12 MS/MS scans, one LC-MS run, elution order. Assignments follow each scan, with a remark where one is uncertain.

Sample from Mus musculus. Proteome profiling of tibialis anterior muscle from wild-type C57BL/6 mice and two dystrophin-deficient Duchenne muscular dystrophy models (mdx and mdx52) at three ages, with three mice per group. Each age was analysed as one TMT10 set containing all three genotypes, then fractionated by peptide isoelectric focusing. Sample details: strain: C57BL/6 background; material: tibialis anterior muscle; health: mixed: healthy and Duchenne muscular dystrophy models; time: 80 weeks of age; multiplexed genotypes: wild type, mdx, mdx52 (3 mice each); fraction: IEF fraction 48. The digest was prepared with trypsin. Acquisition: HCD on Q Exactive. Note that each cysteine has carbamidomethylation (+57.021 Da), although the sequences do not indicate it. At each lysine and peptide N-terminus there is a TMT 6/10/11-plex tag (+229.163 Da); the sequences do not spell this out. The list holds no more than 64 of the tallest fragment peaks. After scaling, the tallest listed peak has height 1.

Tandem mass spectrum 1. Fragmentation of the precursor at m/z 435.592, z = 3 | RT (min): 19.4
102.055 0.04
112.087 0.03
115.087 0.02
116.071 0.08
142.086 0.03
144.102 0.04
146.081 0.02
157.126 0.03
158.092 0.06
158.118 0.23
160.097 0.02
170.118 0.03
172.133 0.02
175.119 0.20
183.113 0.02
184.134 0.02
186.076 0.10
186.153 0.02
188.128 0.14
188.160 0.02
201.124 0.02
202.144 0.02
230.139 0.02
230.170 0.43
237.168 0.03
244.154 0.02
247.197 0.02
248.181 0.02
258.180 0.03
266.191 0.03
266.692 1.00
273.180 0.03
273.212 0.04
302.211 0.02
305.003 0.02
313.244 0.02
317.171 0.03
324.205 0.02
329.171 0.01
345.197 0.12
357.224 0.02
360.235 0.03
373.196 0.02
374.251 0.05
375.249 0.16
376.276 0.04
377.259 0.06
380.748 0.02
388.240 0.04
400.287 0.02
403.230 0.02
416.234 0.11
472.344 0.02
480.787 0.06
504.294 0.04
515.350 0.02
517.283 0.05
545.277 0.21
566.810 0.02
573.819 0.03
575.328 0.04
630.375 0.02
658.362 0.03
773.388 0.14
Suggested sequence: DAELDKR
Probability correct: 0.99
Bonds covered: 6 of 6
Precursor neutral mass: 1303.754 Da
Residues the ladder does not order: none
Identified fragments: 102.055 is E immonium | 112.087 is R-NH3 immonium | 158.092 is y_1-NH3 | 175.119 is y_1 | 230.170 is whole tag | 258.180 is y_2-NH3 2+ | 266.692 is y_2 2+ | 324.205 is y_3 2+ | 345.197 is b_1 | 380.748 is y_4 2+ | 388.240 is a_2 | 416.234 is b_2 | 480.787 is y_6 2+ | 515.350 is y_2-NH3 | 517.283 is a_3 | 545.277 is b_3 | 630.375 is y_3-NH3 | 658.362 is b_4 | 773.388 is b_5

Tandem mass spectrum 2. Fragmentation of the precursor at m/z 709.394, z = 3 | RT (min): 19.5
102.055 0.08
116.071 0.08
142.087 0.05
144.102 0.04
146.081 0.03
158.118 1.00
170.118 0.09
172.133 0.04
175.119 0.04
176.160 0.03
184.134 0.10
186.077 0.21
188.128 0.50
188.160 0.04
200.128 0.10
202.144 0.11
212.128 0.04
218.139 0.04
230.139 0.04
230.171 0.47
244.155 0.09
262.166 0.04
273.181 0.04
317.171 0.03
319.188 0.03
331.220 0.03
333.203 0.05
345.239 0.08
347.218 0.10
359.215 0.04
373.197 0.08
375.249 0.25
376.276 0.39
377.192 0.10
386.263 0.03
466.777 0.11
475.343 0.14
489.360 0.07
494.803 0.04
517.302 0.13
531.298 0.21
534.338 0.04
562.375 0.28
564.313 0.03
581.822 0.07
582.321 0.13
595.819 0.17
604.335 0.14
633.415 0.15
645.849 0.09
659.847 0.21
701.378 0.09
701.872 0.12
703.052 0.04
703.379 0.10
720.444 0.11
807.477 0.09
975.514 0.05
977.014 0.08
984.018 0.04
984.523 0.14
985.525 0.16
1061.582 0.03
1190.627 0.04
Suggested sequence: no reliable match
Precursor neutral mass: 2125.160 Da

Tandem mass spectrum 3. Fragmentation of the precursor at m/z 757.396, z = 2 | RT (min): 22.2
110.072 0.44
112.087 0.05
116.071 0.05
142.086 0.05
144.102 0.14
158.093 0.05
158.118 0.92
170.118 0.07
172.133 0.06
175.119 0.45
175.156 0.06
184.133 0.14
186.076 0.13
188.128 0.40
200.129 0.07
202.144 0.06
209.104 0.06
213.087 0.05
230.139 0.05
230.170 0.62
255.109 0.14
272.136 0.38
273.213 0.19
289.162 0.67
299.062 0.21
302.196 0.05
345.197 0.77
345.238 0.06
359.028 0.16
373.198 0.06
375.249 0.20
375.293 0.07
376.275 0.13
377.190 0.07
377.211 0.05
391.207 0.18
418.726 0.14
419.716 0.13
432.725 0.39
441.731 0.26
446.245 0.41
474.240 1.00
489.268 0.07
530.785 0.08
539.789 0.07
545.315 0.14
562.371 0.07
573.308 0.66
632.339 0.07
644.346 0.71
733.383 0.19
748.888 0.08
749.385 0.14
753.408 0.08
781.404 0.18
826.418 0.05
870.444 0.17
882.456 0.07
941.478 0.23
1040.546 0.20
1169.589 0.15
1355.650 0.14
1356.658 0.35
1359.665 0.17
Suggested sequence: DEVAHTLTENR
Probability correct: 0.99
Bonds covered: 8 of 10
Precursor neutral mass: 1512.777 Da
Residues the ladder does not order: L7-E9
Identified fragments: 110.072 is H immonium | 112.087 is R-NH3 immonium | 158.093 is y_1-NH3 | 175.119 is y_1 | 209.104 is int(AH) | 230.170 is whole tag | 272.136 is y_2-NH3 | 289.162 is y_2 | 345.197 is b_1 | 391.207 is b_5 2+ | 432.725 is b_6-H2O 2+ | 441.731 is b_6 2+ | 446.245 is a_2 | 474.240 is b_2 | 489.268 is b_7-H2O 2+ | 539.789 is b_8-H2O 2+ | 545.315 is a_3 | 573.308 is b_3 | 632.339 is y_5 | 644.346 is b_4 | 733.383 is y_6 | 748.888 is prec-NH3 2+ | 749.385 is prec-NH3 2+ 13C | 753.408 is a_5 | 781.404 is b_5 | 870.444 is y_7 | 882.456 is b_6 | 941.478 is y_8 | 1040.546 is y_9 | 1169.589 is y_10

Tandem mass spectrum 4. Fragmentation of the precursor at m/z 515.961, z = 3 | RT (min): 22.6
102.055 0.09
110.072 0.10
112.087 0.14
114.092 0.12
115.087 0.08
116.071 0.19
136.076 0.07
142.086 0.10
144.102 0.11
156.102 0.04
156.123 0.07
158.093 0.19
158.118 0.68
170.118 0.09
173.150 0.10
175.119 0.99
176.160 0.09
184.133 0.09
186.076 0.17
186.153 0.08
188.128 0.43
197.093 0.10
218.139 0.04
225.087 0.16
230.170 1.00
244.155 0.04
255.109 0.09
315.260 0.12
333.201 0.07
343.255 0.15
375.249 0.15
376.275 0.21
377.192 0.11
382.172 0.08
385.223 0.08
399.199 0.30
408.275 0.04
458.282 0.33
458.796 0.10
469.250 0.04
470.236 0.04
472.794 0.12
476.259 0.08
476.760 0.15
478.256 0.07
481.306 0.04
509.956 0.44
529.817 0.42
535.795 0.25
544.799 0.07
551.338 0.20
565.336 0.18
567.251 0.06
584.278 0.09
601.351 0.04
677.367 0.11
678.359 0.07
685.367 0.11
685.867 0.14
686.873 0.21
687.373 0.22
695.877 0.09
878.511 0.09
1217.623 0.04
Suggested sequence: no peptide assigned
Precursor neutral mass: 1544.861 Da

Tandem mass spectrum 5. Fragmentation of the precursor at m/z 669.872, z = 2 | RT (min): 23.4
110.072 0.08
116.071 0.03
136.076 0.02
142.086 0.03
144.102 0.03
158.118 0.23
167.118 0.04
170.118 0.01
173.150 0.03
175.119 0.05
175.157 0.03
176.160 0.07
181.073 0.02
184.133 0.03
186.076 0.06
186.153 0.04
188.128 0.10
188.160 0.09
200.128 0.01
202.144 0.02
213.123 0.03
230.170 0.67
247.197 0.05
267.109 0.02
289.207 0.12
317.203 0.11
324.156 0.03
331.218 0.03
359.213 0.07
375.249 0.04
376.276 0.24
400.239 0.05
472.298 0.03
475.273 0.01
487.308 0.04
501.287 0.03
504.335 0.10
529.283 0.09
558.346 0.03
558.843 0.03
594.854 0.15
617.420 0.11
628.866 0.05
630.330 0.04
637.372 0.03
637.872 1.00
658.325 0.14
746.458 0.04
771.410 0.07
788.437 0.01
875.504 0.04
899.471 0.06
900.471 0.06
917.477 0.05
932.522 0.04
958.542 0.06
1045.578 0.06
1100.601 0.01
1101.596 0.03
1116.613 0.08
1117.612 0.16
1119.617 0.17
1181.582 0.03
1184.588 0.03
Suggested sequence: SM(ox)EELQK
Probability correct: 0.99
Bonds covered: 6 of 6
Precursor neutral mass: 1337.729 Da
Residues the ladder does not order: none
Identified fragments: 230.170 is whole tag | 289.207 is a_1 | 317.203 is b_1 | 376.276 is y_1 | 400.239 is b_2-CH4SO | 487.308 is y_2-NH3 | 504.335 is y_2 | 529.283 is b_3-CH4SO | 617.420 is y_3 | 637.872 is prec-CH4SO 2+ | 658.325 is b_4-CH4SO | 746.458 is y_4 | 771.410 is b_5-CH4SO | 875.504 is y_5 | 899.471 is b_6-CH4SO | 900.471 is b_6-CH4SO 13C | 958.542 is y_6-CH4SO

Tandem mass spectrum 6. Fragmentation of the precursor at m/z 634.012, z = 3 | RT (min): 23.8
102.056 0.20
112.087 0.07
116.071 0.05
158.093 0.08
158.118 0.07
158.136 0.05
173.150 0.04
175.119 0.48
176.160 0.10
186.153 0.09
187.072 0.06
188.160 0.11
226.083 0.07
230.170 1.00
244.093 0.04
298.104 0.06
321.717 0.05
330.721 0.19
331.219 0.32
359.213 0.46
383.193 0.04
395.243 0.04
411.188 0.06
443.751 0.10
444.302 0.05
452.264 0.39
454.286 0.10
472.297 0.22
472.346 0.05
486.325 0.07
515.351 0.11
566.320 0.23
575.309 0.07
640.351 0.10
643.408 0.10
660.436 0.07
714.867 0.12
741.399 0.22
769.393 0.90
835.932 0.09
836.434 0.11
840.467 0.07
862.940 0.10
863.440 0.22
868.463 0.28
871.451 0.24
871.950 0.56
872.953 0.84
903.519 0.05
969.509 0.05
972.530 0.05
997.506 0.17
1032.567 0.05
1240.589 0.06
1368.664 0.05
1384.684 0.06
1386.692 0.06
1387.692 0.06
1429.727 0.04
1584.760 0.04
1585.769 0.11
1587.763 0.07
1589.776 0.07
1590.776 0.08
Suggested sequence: unknown
Precursor neutral mass: 1899.014 Da

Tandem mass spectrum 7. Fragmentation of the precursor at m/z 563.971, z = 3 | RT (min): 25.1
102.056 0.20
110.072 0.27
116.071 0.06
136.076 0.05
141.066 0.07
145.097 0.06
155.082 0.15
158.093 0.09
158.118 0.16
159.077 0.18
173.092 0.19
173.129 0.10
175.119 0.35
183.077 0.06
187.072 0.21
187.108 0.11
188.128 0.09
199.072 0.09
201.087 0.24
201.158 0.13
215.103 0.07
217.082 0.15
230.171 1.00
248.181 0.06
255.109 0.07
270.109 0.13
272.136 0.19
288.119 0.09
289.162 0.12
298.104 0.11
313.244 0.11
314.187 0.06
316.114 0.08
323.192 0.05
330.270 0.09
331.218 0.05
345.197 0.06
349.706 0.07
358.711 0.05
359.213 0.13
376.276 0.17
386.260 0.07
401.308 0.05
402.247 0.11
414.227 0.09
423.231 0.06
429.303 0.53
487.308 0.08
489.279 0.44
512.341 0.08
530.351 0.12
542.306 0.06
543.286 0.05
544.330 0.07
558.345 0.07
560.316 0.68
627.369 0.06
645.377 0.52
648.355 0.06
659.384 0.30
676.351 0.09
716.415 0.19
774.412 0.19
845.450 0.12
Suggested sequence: unidentified
Precursor neutral mass: 1688.891 Da

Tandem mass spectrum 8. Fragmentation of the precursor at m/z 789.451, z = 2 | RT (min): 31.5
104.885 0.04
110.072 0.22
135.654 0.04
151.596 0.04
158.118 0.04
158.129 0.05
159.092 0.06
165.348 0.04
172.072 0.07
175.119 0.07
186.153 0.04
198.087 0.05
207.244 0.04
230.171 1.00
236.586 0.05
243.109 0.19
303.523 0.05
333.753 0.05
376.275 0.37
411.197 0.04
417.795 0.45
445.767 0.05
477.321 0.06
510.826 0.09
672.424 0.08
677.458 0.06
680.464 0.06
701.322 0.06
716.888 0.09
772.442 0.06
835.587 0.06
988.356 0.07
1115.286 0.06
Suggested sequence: no confident match
Precursor neutral mass: 1576.887 Da

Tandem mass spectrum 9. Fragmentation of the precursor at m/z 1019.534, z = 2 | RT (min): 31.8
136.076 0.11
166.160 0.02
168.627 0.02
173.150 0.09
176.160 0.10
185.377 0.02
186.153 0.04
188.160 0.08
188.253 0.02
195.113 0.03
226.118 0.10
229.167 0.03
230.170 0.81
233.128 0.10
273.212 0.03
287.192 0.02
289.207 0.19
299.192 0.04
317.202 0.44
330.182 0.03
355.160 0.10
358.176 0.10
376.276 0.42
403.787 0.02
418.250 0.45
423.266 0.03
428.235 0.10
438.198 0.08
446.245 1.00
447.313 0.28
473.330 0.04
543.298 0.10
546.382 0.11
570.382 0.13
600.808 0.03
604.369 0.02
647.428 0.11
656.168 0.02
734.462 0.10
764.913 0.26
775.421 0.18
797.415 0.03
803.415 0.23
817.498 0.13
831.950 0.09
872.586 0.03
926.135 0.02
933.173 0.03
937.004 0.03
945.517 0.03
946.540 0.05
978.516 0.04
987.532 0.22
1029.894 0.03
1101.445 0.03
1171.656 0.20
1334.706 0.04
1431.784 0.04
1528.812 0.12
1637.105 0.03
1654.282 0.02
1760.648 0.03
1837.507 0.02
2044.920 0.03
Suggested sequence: SEPPYPQEM(ox)STVAK
Probability correct: 0.99
Bonds covered: 9 of 13
Precursor neutral mass: 2037.053 Da
Residues the ladder does not order: P4-Y5, P6-M9
Identified fragments: 136.076 is Y immonium | 195.113 is int(PP) | 226.118 is int(PQ) | 230.170 is whole tag | 289.207 is a_1 | 317.202 is b_1 | 355.160 is int(PQE) | 358.176 is int(PPY) | 376.276 is y_1 | 418.250 is a_2 | 428.235 is b_2-H2O | 446.245 is b_2 | 447.313 is y_2 | 543.298 is b_3 | 546.382 is y_3 | 647.428 is y_4 | 734.462 is y_5 | 775.421 is a_5 | 803.415 is b_5 | 817.498 is y_6-CH4SO | 946.540 is y_7-CH4SO | 987.532 is prec-CH4SO 2+ | 1171.656 is y_9-CH4SO | 1528.812 is y_12-CH4SO

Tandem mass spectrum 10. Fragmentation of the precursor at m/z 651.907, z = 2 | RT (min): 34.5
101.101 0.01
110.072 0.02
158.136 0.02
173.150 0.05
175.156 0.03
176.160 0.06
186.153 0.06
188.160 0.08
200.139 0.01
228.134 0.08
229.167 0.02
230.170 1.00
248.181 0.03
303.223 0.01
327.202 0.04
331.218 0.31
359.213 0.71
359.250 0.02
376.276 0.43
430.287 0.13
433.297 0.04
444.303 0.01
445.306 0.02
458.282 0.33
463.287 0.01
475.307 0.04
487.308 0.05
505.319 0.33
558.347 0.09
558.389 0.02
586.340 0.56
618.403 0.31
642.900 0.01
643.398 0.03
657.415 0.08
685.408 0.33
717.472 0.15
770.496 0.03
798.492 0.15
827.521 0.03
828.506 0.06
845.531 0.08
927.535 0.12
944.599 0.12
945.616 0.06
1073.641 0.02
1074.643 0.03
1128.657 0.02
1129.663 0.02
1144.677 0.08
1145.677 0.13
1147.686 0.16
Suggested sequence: EVQVIEK
Probability correct: 0.99
Bonds covered: 6 of 6
Precursor neutral mass: 1301.799 Da
Residues the ladder does not order: none
Identified fragments: 200.139 is int(VQ-CO) | 228.134 is int(VQ) | 230.170 is whole tag | 327.202 is int(VQV) | 331.218 is a_1 | 359.213 is b_1 | 359.250 is y_1-NH3 | 376.276 is y_1 | 430.287 is a_2 | 458.282 is b_2 | 487.308 is y_2-H2O | 505.319 is y_2 | 558.347 is a_3 | 586.340 is b_3 | 618.403 is y_3 | 642.900 is prec-H2O 2+ | 643.398 is prec-NH3 2+ | 657.415 is a_4 | 685.408 is b_4 | 717.472 is y_4 | 770.496 is a_5 | 798.492 is b_5 | 827.521 is y_5-H2O | 828.506 is y_5-NH3 | 845.531 is y_5 | 927.535 is b_6 | 944.599 is y_6

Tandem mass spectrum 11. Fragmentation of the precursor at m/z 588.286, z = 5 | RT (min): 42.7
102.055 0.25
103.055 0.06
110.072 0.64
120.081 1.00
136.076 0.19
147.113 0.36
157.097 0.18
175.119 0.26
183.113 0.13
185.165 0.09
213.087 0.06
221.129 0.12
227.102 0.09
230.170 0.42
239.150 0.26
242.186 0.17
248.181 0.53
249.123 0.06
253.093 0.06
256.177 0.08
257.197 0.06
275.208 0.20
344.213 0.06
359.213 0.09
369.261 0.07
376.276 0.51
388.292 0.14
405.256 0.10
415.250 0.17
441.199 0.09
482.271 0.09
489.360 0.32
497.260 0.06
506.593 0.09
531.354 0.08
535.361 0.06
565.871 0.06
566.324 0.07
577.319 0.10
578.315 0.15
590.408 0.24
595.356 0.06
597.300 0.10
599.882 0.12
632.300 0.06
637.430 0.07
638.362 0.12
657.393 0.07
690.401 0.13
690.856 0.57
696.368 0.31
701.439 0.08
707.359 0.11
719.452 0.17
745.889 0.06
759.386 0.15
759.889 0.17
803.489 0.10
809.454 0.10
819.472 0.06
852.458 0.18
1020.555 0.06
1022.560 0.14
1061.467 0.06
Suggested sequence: unknown
Precursor neutral mass: 2936.394 Da

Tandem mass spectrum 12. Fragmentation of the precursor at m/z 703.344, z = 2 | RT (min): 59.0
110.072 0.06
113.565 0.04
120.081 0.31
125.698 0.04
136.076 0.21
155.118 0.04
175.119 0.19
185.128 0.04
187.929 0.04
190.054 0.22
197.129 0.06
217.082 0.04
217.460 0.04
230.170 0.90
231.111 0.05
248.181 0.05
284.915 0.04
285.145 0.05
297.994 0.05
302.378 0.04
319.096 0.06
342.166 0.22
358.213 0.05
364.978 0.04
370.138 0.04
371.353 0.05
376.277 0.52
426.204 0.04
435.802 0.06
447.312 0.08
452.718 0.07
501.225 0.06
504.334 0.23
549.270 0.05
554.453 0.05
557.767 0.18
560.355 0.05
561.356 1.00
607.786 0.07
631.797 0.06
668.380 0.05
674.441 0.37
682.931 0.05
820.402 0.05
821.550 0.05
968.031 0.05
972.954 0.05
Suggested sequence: not identified
Precursor neutral mass: 1404.673 Da